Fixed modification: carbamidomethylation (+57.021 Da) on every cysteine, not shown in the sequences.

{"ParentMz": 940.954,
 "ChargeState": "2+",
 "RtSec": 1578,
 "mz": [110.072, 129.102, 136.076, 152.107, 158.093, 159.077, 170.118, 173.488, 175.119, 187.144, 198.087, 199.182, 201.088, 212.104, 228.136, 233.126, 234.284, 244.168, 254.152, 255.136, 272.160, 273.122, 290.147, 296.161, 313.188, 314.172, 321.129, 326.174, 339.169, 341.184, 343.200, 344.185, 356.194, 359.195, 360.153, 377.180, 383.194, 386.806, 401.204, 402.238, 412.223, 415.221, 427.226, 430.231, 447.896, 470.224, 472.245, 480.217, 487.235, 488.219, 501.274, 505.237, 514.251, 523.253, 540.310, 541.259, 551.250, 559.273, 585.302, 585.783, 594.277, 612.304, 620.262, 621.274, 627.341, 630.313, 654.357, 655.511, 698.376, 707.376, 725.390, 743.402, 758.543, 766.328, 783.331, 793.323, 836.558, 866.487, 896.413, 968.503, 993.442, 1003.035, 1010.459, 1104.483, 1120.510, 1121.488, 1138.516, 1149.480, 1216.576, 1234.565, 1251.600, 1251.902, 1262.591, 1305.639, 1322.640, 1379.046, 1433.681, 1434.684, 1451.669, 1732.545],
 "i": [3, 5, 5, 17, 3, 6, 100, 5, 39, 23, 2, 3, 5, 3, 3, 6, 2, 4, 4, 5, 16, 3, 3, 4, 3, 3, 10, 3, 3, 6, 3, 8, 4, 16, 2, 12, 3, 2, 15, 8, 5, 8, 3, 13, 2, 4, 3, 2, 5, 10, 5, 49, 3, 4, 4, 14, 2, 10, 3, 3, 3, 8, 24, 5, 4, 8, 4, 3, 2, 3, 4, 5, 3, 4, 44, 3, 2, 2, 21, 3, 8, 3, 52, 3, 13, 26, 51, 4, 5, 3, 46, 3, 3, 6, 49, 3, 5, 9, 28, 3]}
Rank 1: ASGK(+86.04)EALQNIYDQSDR
How sure: 90%
Modified residues: hydroxyisobutyrylation on K4 | Elemental formula: C78H125N23O31 | Share of listed intensity explained: 67% | Backbone bonds with an ion: 13 of 15 | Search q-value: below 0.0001 | Protein's organism: Mus musculus | Precursor neutral mass: 1879.893 Da | Order taken from the database: A1-S2, G3-K4
Annotated peaks: 175.119 -> y1, 290.147 -> y2, 377.180 -> y3, 505.237 -> y4, 620.262 -> y5, 783.331 -> y6, 896.413 -> y7, 1010.459 -> y8, 1138.516 -> y9, 1251.600 -> y10, 1322.640 -> y11, 1451.669 -> y12, 159.077 -> b2, 430.231 -> b4, 559.273 -> b5, 630.313 -> b6, 743.402 -> b7, 158.093 -> y1-NH3, 273.122 -> y2-NH3, 360.153 -> y3-NH3, 1120.510 -> y9-H2O, 1121.488 -> y9-NH3, 1234.565 -> y10-NH3, 1433.681 -> y12-H2O, 198.087 -> b3-H2O, 412.223 -> b4-H2O, 541.259 -> b5-H2O, 612.304 -> b6-H2O, 725.390 -> b7-H2O, 427.226 -> b8-H2O++, 402.238 -> a4, 201.088 -> internal EA, 228.136 -> internal NI, 244.168 -> internal GK(+86.04)-CO, 272.160 -> internal GK(+86.04), 296.161 -> internal EAL-H2O, 313.188 -> internal ALQ, 314.172 -> internal EAL, 326.174 -> internal K(+86.04)E-H2O, 341.184 -> internal SGK(+86.04)-H2O, 344.185 -> internal K(+86.04)E, 356.194 -> internal LQN, 359.195 -> internal SGK(+86.04), 383.194 -> internal GK(+86.04)E-H2O, 401.204 -> internal GK(+86.04)E, 415.221 -> internal K(+86.04)EA, 472.245 -> internal GK(+86.04)EA, 136.076 -> Imm-Y

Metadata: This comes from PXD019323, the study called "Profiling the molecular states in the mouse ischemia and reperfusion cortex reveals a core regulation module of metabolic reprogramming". In terms of species, the sample is from Mus musculus. The proteins had been digested by trypsin. How were the spectra acquired? On Q Exactive Plus, using HCD.